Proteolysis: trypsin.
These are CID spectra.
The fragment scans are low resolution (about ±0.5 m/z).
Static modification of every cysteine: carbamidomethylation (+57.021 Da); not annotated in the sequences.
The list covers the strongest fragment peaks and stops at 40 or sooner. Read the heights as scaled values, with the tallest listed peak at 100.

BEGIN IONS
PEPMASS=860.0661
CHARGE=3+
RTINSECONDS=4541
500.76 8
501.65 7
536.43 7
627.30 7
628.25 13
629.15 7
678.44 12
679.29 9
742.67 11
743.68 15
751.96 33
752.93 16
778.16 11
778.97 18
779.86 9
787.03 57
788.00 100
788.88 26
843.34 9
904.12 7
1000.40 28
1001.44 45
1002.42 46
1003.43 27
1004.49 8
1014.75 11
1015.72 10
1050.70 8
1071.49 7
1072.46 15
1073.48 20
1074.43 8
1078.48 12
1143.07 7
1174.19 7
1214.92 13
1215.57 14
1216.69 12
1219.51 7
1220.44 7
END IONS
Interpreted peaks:
751.96,y12++
778.97,b15++
843.34,b16++
1014.75,b19++
1078.48,b20++
1143.07,b21++
ID: RAGAEGSSNVFSMFDQ(deam)TQIQEFK (outside chance, 20%); RAGAEGSSN(deam)VFSMFDQTQIQEFK (outside chance, 20%); RAGAEGSSNVFSMFDQTQ(deam)IQEFK (outside chance, 10%); RAGAEGSSNVFSMFDQTQIQ(deam)EFK (outside chance, 5%); anything else (uncertain, 45%)